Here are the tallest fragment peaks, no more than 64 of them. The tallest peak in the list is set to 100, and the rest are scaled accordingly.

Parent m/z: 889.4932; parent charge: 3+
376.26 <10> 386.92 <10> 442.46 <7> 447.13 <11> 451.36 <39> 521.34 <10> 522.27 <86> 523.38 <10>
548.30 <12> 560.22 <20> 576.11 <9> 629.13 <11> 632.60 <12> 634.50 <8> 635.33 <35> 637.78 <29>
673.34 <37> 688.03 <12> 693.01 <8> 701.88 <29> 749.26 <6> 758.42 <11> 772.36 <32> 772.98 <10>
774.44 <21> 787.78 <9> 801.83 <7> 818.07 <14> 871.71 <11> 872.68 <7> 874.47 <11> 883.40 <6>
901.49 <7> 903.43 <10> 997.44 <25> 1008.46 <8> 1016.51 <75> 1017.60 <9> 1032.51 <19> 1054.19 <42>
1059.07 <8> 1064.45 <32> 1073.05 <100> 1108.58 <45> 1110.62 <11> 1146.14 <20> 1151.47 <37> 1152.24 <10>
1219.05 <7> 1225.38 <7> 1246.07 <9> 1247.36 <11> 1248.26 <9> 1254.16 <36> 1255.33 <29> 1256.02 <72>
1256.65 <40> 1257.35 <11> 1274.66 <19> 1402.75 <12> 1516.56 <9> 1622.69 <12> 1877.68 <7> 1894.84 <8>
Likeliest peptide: [TMTpro]-AALITEENQQLSYEHIAK[TMTpro]
Confidence: secure, 99%
Modified residues: a TMTpro tag on the N-terminus and a TMTpro tag on K18; Elemental formula: C106[13C]14H194N26[15N]4O37; Theoretical neutral mass: 2665.4572 Da; Error: +0.2 ppm; Intensity explained: 68%; Bonds covered: 16 of 17; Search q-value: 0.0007; Protein: Titin (TTN, Q8WZ42)
Ions assigned:
ion	m/z
y2	522.27
y3	635.33
y4	772.36
y4++	386.92
y5	901.49
y6	1064.45
y7	1151.47
y11++	818.07
y14++	997.44
y15++	1054.19
y16++	1110.62
y17++	1146.14
b1	376.26
b2	447.13
b3	560.22
b4	673.34
b5	774.44
b6	903.43
b7	1032.51
b9	1274.66
b9++	637.78
b10	1402.75
b10++	701.88
b11++	758.42
b12++	801.83
b14	1894.84
b15++	1016.51
b16++	1073.05
b17++	1108.58
b10-H2O++	693.01
b11-H2O++	749.26
b13-H2O++	874.47
y1 or y5++	451.36
y2 isotope	523.38

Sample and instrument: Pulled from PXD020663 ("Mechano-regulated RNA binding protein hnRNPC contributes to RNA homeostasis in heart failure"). The sample originates from Homo sapiens. The protein sample was treated with trypsin for digestion. Recorded with CID fragmentation (instrument: Orbitrap Fusion Lumos). The fragment scans are low resolution (about ±0.5 m/z).